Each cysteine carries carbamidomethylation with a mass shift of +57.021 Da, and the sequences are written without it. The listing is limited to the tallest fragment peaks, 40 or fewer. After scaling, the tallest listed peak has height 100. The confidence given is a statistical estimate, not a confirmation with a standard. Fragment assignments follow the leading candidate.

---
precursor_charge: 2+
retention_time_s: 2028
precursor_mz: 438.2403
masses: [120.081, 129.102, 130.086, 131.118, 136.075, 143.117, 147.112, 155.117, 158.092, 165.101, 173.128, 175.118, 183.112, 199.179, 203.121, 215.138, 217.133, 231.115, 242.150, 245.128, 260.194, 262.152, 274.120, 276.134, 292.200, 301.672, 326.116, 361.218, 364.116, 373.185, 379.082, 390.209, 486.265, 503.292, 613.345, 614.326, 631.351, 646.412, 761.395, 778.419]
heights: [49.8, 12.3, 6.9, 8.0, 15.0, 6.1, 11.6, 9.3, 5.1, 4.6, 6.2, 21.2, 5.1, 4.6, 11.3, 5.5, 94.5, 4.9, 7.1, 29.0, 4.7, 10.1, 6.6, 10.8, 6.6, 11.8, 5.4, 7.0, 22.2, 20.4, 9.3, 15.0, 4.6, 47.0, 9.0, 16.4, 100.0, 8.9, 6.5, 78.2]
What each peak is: 175.118 -> y1; 262.152 -> y2; 390.209 -> y3; 503.292 -> y4; 631.351 -> y5; 778.419 -> y6; 245.128 -> b2; 373.185 -> b3; 486.265 -> b4; 614.326 -> b5; 158.092 -> y1-NH3; 613.345 -> y5-H2O; 761.395 -> y6-NH3; 217.133 -> a2; 242.150 -> int. QL; 276.134 -> int. FQ; 120.081 -> imm F
Assignment: PFQLQSR
Probability correct: 99%
Formula: C39H62N12O11
Monoisotopic mass: 874.4661 Da
Mass error: -0.1 ppm
Share of listed intensity explained: 73%
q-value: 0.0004
Protein: Mucin-2 (Fcgbpl1, E9PVG8)
Precursor neutral mass: 874.466 Da
Specificity: one end was not made by the enzyme

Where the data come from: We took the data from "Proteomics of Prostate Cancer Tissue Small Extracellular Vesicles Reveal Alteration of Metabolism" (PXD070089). The biological material was derived from Mus musculus. Sample conditions: material: prostate tissue small extracellular vesicles; extract: ultracentrifugation with iodixanol density cushion. Cleavage enzyme: trypsin. How were the spectra acquired? On Q Exactive HF, using HCD.